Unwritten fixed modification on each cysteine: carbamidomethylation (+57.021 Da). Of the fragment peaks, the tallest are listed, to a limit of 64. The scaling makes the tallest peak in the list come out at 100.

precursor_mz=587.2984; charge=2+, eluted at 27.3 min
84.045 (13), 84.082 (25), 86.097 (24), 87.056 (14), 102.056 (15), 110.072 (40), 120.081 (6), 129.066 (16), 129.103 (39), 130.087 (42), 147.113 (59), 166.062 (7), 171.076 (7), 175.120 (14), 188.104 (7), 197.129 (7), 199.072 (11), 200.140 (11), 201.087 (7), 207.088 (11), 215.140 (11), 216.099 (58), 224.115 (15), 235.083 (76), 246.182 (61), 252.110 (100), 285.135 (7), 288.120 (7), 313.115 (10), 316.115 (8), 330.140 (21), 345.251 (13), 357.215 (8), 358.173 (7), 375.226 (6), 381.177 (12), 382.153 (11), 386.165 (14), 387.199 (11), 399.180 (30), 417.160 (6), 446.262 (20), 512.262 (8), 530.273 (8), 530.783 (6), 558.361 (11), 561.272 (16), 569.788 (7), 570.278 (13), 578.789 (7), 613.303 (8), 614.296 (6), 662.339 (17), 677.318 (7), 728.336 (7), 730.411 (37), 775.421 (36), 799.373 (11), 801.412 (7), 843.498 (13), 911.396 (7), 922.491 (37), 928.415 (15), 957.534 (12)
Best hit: NHFLTDAEVK
Probability correct: 99%
Calculated mass: 1172.5826 Da
Error: -0.3 ppm
Intensity explained: 69%
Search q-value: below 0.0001
Protein: Ribosomal protein S15 (FUG_LOCUS562327, A0A2H3HJT3)
Order not fixed by the main ion series: none
Fragment ions:
84.045 immonium E-H2O
84.082 immonium K-NH3
86.097 immonium L/I
87.056 a1
102.056 immonium E
110.072 immonium H
120.081 immonium F
129.103 y1-H2O
130.087 y1-NH3
147.113 y1
197.129 int(LT-H2O)
201.087 int(AE)
215.140 int(LT)
224.115 a2
235.083 b2-NH3
246.182 y2
252.110 b2
285.135 int(HF)
288.120 int(TDA)
316.115 int(DAE)
357.215 y3-H2O
375.226 y3
382.153 b3-NH3
399.180 b3
417.160 int(TDAE)
446.262 y4
512.262 b4
530.273 y9 2+
578.789 parent-NH3 2+
613.303 b5
662.339 y6
728.336 b6
775.421 y7
799.373 b7
911.396 b8-NH3
922.491 y8
928.415 b8

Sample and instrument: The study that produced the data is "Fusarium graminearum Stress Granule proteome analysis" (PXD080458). The material is from Fusarium graminearum. Sample conditions: extract: stress granule-enriched fraction. The digest was prepared with trypsin. Instrument used: Q Exactive.